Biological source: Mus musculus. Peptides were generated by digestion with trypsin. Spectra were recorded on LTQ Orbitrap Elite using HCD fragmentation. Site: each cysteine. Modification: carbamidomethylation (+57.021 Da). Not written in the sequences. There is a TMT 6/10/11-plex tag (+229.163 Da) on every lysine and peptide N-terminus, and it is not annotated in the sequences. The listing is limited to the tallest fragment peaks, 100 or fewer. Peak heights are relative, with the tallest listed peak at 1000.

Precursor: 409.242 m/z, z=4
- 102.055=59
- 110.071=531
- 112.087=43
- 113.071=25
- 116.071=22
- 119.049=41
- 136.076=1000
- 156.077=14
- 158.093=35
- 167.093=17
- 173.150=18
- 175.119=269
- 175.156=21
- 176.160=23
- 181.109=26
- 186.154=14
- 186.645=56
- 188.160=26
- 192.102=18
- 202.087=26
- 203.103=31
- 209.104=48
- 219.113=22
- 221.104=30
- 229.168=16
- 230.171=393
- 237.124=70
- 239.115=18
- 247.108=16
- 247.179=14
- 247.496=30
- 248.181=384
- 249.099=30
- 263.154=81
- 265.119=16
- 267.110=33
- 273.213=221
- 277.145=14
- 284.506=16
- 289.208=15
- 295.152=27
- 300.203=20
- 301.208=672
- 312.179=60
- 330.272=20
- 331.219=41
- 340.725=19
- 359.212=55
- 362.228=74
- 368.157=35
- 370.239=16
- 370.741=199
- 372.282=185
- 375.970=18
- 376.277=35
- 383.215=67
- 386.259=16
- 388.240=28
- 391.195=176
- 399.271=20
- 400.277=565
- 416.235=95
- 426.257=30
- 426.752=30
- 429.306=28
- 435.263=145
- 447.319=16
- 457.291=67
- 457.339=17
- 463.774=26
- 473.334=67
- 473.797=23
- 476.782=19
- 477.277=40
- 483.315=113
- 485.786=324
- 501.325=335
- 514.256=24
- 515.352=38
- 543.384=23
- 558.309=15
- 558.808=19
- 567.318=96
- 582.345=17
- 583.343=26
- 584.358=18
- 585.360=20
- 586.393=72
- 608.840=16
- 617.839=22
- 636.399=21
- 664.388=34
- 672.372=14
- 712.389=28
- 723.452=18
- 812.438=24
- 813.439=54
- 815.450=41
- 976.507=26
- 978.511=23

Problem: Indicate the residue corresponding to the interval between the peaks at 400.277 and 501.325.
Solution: They sit 101.048 apart, and that matches threonine (T) (residue mass 101.048).

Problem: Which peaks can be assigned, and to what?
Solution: imm(E) at 102.055; imm(H) at 110.071; imm(R-NH3) at 112.087; imm(Y) at 136.076; y1-NH3 at 158.093; y1 at 175.119; int(HA-CO) at 181.109; int(HA) at 209.104; intact tag at 230.171; int(TY-CO) at 237.124; int(EH-CO) at 239.115; int(TY-H2O) at 247.108; y4(3+) at 247.496; int(EH-H2O) at 249.099; int(TY) at 265.119; int(EH) at 267.110; a1 at 273.213; b1 at 301.208; y4-NH3(2+) at 362.228; int(TEH) at 368.157; y4(2+) at 370.741; a2 at 372.282; b2 at 400.277; y5-H2O(2+) at 426.257; y5-NH3(2+) at 426.752; int(AK) at 429.306; y5(2+) at 435.263; a3 at 473.334; y6-H2O(2+) at 476.782; y6-NH3(2+) at 477.277; b3-H2O at 483.315; y6(2+) at 485.786; b3 at 501.325; y2-NH3 at 515.352; y7-H2O(2+) at 558.309; y7-NH3(2+) at 558.808; y7(2+) at 567.318; y3-NH3 at 586.393; y8-H2O(2+) at 608.840; y8(2+) at 617.839; b4 at 664.388; y4-NH3 at 723.452

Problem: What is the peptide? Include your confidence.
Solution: AVTYTEHAKR
Confidence: 99%